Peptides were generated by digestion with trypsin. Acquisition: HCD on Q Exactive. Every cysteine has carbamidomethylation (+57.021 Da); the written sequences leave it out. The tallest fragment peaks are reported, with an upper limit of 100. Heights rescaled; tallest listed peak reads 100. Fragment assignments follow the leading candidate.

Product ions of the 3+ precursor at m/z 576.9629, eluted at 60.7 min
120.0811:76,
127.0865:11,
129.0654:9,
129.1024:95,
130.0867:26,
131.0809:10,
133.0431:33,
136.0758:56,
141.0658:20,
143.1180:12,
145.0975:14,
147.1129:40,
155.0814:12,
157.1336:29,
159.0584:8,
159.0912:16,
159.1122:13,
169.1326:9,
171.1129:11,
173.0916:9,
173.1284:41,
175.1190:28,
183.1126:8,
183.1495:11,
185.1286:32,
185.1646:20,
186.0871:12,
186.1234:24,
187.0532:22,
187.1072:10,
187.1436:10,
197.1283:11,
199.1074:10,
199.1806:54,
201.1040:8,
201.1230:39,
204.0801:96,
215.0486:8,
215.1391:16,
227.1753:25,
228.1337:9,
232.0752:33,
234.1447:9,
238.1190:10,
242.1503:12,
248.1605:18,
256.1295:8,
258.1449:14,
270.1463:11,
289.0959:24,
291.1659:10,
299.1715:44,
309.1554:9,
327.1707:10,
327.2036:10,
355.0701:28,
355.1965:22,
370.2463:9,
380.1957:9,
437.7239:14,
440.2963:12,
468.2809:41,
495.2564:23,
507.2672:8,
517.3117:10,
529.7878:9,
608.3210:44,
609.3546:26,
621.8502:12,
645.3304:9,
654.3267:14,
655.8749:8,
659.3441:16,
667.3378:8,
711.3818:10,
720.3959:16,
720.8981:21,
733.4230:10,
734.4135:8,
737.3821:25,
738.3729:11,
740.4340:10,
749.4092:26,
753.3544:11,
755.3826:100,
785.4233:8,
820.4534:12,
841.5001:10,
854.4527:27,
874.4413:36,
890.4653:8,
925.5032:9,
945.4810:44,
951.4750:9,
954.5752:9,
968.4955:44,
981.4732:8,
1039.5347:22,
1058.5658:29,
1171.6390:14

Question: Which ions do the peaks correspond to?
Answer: {"147.1129": "y1", "234.1447": "y2", "291.1659": "y3", "495.2564": "y5", "737.3821": "y7", "874.4413": "y8", "437.7239": "y8²⁺", "945.4810": "y9", "1058.5658": "y10", "529.7878": "y10²⁺", "1171.6390": "y11", "621.8502": "y12²⁺", "720.8981": "y14²⁺", "749.4092": "y15²⁺", "232.0752": "b2", "289.0959": "b3", "129.1024": "y1-H2O", "130.0867": "y1-NH3", "133.0431": "a1", "204.0801": "a2", "238.1190": "int(GPT-H2O)", "256.1295": "int(GPT)", "270.1463": "int(PTA)", "380.1957": "int(HEI)", "120.0811": "immonium F"}

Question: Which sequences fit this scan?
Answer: CAGPTALLAHEIGFGSK - 99%

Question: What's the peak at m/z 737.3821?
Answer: m/z 737.3821 = y7; the last 7 residues (EIGFGSK), charge 1+.